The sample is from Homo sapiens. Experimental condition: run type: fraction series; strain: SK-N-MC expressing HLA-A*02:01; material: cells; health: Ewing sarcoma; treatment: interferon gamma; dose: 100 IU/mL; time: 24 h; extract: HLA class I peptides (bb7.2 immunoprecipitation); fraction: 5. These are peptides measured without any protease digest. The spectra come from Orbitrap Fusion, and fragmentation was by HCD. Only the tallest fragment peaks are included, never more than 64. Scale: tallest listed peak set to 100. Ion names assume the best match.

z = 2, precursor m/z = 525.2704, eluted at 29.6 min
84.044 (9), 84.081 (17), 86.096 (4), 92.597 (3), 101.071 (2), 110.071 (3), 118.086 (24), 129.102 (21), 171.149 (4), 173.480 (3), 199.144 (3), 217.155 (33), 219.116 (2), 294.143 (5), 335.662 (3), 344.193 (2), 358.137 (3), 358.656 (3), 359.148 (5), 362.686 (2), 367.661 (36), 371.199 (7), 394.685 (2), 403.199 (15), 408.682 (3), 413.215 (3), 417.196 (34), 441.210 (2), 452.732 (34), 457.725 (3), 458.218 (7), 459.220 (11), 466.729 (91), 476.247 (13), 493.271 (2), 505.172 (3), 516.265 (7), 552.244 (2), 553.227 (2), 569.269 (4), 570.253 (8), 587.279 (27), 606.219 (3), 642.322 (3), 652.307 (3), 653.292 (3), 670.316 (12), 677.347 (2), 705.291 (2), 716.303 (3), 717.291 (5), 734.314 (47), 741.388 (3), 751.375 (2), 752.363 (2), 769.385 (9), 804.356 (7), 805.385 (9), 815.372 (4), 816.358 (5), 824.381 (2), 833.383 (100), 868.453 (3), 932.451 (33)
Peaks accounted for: y1 = 118.086; y2 = 217.155; b3 = 344.193; b4 = 459.220; b5 = 587.279; b5++ = 294.143; b6 = 734.314; b6++ = 367.661; b7 = 833.383; b7++ = 417.196; b8 = 932.451; b8++ = 466.729; y2-H2O = 199.144; b4-H2O = 441.210; b5-H2O = 569.269; b5-NH3 = 570.253; b6-CH4SO = 670.316; b6-H2O = 716.303; b6-NH3 = 717.291; b6-H2O++ = 358.656; b6-NH3++ = 359.148; b7-CH4SO = 769.385; b7-H2O = 815.372; b7-NH3 = 816.358; b7-NH3++ = 408.682; b8-CH4SO = 868.453; b8-H2O++ = 457.725; b8-NH3++ = 458.218; a7 = 805.385; precursor-CH4SO++ = 493.271; precursor-H2O++ = 516.265; internal NDQ = 358.137; internal NDQM[Oxidation] = 505.172; immonium Q-NH3 = 84.044; immonium K-NH3 = 84.081; immonium Q = 101.071
Ranked matches: {"KTNDQM[Oxidation]VVV": 0.99}
Elemental formula: C43H76N12O16S
Calculated mass: 1048.5223 Da
Mass error: +3.8 ppm
Bond coverage: 6 of 8
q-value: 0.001
Order taken from the database: K1-N3